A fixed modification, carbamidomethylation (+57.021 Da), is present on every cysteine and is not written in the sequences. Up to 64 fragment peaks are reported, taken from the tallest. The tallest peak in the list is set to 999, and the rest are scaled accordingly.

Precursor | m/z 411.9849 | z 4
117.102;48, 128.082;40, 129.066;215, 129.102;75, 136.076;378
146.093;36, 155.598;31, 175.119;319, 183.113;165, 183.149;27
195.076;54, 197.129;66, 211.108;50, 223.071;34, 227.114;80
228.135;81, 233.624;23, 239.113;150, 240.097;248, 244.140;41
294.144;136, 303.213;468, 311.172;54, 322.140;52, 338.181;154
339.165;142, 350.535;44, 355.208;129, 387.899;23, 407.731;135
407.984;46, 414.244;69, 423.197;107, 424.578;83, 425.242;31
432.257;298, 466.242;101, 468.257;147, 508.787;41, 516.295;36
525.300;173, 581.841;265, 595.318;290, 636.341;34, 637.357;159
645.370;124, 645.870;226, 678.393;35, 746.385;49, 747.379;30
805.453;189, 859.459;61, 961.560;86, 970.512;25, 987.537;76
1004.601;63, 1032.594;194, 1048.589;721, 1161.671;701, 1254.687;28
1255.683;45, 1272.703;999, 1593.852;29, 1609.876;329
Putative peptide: QQVQLSRPLYEKR
Chance of being right: 0.99
Theoretical neutral mass: 1643.9107 Da
Mass error: -0.1 ppm
Share of listed intensity explained: 63%
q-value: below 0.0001
Taxon: Sordaria macrospora
Residues whose order the peaks leave open: Q1-V3, P8-L9
Peak labels: [(175.119, "y1 +R"), (303.213, "y2 +K"), (432.257, "y3 +E"), (595.318, "y4 +Y"), (805.453, "y6 +PL"), (961.560, "y7 +R"), (1048.589, "y8 +S"), (1161.671, "y9 +L"), (387.899, "y9+++"), (645.370, "y10++ +Q"), (414.244, "y3-H2O"), (1272.703, "y10-NH3"), (239.113, "b2-H2O"), (240.097, "b2-NH3"), (338.181, "b3-H2O"), (339.165, "b3-NH3"), (466.242, "b4-H2O"), (1032.594, "b9-H2O"), (407.731, "precursor-NH3++++"), (228.135, "internal-QV"), (244.140, "internal-SR"), (136.076, "imm. Y"), (407.984, "precursor-NH3++++ M+1")]

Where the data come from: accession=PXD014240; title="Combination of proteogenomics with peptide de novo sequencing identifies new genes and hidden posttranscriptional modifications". Organism: Sordaria macrospora. Sample conditions: strain: R19027 (wild type); genotype: wild type; genome: PRJNA391581; material: mycelium; time: 7 days; medium: BMM liquid medium; method: trypsin digestion, pH 8. Proteolysis: trypsin.